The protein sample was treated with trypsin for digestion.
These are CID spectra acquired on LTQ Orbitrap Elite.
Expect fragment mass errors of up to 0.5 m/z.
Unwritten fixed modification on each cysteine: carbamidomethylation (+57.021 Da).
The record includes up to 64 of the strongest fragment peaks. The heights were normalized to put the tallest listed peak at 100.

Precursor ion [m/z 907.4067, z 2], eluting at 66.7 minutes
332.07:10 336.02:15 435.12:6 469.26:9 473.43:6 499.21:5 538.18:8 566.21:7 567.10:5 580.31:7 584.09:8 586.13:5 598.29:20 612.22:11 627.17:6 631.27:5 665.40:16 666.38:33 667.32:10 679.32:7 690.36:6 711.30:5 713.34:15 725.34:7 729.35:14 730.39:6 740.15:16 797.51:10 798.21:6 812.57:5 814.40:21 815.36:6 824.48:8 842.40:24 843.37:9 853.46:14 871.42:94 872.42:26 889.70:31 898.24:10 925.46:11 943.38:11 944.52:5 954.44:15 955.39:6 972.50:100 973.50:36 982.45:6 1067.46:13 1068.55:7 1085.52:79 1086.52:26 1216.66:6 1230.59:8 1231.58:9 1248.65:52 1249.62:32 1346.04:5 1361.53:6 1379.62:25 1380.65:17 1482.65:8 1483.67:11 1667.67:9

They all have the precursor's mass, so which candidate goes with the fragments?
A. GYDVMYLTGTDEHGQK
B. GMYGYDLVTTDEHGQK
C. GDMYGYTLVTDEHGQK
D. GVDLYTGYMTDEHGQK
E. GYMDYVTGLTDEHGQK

Best fit: A

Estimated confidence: very high
Fragment annotation:
ion	m/z
y3	332.07
y4	469.26
y5	598.29
y6	713.34
y7	814.40
y8	871.42
y9	972.50
y10	1085.52
y11	1248.65
y12	1379.62
y12^2	690.36
y13^2	740.15
y14^2	797.51
b3	336.02
b4	435.12
b5	566.21
b6	729.35
b7	842.40
b8	943.38
b11	1216.66
b13	1482.65
b15	1667.67
y5-H2O	580.31
y8-H2O	853.46
y9-H2O	954.44
y10-H2O	1067.46
y11-H2O	1230.59
y11-NH3	1231.58
y12-H2O	1361.53
b6-H2O	711.30
b7-H2O	824.48
b8-H2O	925.46
b9-H2O	982.45
a5	538.18
p-H2O^2	898.24
b6 isotope	730.39
y7 isotope	815.36
b7 isotope	843.37
y8 isotope	872.42
b8 isotope	944.52
y9 isotope	973.50
y10 isotope	1086.52
y11 isotope	1249.62
y12 isotope	1380.65